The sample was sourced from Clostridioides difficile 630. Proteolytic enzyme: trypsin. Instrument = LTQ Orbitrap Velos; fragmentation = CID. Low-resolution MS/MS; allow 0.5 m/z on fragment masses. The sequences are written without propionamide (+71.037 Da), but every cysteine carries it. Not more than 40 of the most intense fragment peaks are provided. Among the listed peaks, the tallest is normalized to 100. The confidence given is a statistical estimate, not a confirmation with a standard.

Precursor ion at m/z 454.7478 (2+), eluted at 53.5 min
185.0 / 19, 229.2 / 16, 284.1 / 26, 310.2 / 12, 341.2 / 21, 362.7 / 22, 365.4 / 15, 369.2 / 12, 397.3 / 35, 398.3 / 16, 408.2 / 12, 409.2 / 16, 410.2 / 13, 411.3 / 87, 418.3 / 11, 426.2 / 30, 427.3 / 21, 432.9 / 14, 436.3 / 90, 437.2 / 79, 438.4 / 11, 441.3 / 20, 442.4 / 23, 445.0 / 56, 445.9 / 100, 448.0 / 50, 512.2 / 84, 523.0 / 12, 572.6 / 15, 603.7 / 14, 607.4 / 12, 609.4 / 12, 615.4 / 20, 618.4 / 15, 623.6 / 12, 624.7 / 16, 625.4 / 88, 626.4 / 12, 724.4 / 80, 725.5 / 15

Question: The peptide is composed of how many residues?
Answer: 8 residues long.

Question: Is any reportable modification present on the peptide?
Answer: None to report.

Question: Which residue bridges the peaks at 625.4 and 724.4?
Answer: The distance between the peaks is 99.0, which fits the residue mass of valine (V), 99.1.

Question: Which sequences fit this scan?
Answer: SPVLAMYK, 0.99

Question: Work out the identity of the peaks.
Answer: 185.0 [b2+], 284.1 [b3+], 310.2 [y2+], 362.7 [y6++], 369.2 [a4+], 397.3 [b4+], 411.3 [y7++], 441.3 [y3+], 445.9 [p-H2O++], 512.2 [y4+], 625.4 [y5+], 626.4 [y5+ M+1], 724.4 [y6+], 725.5 [y6+ M+1]

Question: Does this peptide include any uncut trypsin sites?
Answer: No.